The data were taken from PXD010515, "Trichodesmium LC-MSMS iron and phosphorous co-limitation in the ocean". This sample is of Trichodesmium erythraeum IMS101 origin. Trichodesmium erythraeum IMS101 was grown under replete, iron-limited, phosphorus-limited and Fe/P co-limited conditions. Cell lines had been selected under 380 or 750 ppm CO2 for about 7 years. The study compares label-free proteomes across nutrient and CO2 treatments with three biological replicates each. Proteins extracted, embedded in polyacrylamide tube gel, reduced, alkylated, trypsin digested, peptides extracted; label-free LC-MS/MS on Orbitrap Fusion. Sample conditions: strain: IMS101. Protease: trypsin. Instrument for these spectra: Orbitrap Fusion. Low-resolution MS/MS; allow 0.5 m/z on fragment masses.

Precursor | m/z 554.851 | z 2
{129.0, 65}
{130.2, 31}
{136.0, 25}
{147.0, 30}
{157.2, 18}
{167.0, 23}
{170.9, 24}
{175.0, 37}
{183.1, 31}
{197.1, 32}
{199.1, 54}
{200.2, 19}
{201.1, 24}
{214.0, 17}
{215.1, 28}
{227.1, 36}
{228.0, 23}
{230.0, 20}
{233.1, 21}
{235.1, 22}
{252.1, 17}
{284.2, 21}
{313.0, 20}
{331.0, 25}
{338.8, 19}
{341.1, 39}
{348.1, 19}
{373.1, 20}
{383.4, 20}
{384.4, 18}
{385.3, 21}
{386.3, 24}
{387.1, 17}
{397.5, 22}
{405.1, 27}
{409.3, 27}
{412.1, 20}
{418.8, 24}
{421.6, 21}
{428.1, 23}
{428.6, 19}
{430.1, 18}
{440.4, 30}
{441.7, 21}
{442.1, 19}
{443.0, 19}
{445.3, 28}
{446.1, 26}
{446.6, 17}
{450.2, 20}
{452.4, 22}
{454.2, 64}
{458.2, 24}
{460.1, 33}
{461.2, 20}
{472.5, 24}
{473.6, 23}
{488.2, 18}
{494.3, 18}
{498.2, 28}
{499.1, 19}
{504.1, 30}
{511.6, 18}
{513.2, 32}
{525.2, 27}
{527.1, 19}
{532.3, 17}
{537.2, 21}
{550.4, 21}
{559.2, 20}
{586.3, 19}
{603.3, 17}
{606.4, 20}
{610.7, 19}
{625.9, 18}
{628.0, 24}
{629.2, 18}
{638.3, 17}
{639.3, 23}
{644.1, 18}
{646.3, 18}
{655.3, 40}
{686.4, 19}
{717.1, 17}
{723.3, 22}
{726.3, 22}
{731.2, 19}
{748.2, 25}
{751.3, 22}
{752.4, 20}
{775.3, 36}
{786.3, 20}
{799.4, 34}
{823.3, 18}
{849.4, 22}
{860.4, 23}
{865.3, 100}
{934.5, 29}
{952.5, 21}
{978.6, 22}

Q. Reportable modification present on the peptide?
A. No, none to report.

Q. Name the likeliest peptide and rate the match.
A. LLNLIRPNR (confidence 0.99)

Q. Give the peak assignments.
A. 454.2 b_4, 199.1 a_2, 655.3 y_5, 341.1 b_3, 175.0 y_1, 227.1 b_2, 934.5 b_8, 525.2 y_4-NH3, 723.3 b_6, 751.3 y_6-NH3, 313.0 a_3, 638.3 y_5-NH3

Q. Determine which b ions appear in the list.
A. b2, b3, b4, b6 and b8.

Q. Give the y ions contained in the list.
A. y1 and y5.